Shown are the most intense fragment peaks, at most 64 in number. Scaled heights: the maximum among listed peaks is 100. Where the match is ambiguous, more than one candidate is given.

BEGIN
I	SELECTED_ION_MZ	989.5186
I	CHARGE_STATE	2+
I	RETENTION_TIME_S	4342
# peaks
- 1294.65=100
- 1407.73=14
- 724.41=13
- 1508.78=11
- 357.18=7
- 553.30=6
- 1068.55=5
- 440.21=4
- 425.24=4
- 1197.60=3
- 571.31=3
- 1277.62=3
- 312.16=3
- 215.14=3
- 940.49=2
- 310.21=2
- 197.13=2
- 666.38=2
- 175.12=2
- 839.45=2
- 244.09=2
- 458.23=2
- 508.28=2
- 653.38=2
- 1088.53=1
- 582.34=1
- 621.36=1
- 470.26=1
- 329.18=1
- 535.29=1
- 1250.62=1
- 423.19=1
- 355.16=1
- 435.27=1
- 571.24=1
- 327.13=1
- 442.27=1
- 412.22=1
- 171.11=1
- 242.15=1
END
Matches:
#1 LGADLTLPEQTDAAFFIR: 99%
Modified residues: none
Share of listed intensity explained: 88%
Cleavages seen: 15 of 17
Peak assignments: 171.11: b(2) | 175.12: y(1) | 197.13: int LT-H2O | 215.14: int LT | 242.15: b(3) | 244.09: int GAD | 329.18: a(4) | 355.16: int PEQ | 357.18: b(4) | 435.27: y(3) | 442.27: a(5) | 470.26: b(5) | 553.30: b(6)-H2O | 571.24: int PEQTD | 571.31: b(6) | 582.34: y(4) | 653.38: y(5) | 666.38: b(7)-H2O | 724.41: y(6) | 839.45: y(7) | 940.49: y(8) | 1068.55: y(9) | 1197.60: y(10) | 1277.62: y(11)-NH3 | 1294.65: y(11) | 1407.73: y(12) | 1508.78: y(13)

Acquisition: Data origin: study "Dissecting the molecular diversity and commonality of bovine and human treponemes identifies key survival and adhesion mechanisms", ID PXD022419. Sample details: organism: Treponema phagedenis; material: cell pellet. The digesting enzyme was trypsin. Recorded on Q Exactive.